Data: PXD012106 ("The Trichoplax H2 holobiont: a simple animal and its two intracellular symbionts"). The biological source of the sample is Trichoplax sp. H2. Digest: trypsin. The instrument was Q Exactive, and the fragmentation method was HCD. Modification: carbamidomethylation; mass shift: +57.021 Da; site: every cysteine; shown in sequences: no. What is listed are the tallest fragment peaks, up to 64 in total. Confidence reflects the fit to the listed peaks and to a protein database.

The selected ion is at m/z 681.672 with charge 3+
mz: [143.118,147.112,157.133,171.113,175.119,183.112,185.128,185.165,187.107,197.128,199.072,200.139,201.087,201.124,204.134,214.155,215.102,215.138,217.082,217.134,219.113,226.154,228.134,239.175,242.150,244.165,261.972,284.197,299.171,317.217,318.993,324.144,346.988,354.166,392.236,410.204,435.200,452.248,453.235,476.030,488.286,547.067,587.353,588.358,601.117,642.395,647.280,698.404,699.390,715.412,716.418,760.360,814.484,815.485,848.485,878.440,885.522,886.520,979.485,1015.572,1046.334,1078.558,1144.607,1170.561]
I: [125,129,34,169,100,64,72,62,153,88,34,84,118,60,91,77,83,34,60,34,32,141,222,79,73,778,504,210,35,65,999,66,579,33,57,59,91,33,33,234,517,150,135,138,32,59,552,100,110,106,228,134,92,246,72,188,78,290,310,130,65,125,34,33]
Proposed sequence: QIEVLQESENIIPDCQK [0.90]
Elemental formula: C86H143N23O32S
Matched intensity: 13%
Bonds covered: 6 of 16
Precursor neutral mass: 2041.994 Da
Stretches of unproven order: Q1-I2, E3-N10, P13-D14, C15-Q16
Peak assignments:
- 647.28: y5
- 760.36: y6
- 147.11: y1
- 435.20: y3
- 214.16: a2
- 242.15: b2
- 324.14: y5++
- 452.25: b4-H2O
- 453.24: b4-NH3
- 354.17: b3-NH3
- 1170.56: b10